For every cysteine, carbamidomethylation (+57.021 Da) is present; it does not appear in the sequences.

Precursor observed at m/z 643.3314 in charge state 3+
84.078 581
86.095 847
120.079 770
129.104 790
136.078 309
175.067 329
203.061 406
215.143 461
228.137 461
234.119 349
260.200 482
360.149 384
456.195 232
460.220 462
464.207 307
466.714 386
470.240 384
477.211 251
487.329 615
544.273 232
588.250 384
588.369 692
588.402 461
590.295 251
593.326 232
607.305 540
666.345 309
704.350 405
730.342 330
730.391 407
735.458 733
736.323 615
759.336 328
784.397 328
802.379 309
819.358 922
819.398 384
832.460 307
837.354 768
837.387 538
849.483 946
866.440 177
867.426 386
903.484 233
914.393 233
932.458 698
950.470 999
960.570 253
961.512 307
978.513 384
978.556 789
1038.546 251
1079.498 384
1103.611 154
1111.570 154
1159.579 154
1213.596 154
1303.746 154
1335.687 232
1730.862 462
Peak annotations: 849.483 -> y7, 819.358 -> b7-H2O, 86.095 -> immonium L/I, 129.104 -> y1-H2O, 120.079 -> immonium F, 837.354 -> b7, 588.369 -> y5, 487.329 -> y4, 736.323 -> b6, 260.200 -> y2, 460.220 -> b4-H2O, 466.714 -> b8-H2O²⁺, 360.149 -> b6-NH3²⁺, 978.513 -> y8, 1079.498 -> b9, 832.460 -> y7-NH3, 961.512 -> y8-NH3, 477.211 -> internal-NFTN
Potential peptides: {"DSFKEETLENFTNLLK": "strong"}
Modified residues: none
Mass error: +7.7 ppm
Matched intensity: 40%
Measured neutral mass: 1926.972 Da
Residues the ladder does not order: D1-E6, N10-F11, N13-L14, L15-K16

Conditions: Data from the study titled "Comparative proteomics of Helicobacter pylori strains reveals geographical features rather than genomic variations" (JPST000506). Conditions of this sample: organism: Helicobacter pylori. Protein cleavage by trypsin.